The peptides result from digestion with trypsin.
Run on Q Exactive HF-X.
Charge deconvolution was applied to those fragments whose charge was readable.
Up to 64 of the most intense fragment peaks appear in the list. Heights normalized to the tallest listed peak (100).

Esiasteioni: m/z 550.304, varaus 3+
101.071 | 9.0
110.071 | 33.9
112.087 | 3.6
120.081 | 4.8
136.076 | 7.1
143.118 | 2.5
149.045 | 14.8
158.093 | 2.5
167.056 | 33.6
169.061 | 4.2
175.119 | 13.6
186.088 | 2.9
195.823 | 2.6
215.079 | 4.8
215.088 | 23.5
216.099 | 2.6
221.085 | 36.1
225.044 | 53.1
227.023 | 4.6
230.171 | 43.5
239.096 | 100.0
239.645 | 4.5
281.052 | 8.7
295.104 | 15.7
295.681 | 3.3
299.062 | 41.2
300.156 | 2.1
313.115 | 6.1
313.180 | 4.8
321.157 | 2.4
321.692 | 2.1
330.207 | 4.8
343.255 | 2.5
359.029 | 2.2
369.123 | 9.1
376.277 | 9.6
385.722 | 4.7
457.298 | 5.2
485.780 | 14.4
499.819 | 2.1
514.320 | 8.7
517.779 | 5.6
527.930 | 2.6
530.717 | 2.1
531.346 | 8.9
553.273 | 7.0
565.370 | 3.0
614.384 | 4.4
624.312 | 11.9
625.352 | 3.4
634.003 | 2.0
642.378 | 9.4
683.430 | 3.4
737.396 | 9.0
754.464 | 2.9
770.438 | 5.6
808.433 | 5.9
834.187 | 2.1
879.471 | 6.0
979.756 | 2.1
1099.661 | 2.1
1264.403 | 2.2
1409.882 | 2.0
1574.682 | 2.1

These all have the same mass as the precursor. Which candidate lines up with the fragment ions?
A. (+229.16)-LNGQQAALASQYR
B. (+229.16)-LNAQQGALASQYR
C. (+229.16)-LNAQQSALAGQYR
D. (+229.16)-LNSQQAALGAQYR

Best fit: A
Ion matches (b and y): 11 for A, 7 for B, 3 for C and 3 for D.

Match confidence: 99%
Explained peaks:
- y1, 175.12
- y4, 553.27
- y5, 624.31
- y6, 737.40
- y7, 808.43
- y8, 879.47
- b1, 343.26
- b2, 457.30
- b3, 514.32
- b4, 642.38
- b5, 770.44
- y1-NH3, 158.09
- y2-NH3, 321.16
- b4-NH3, 625.35
- a4, 614.38
- immonium Q, 101.07
- immonium R-NH3, 112.09
- immonium Y, 136.08
- tag ion, 230.17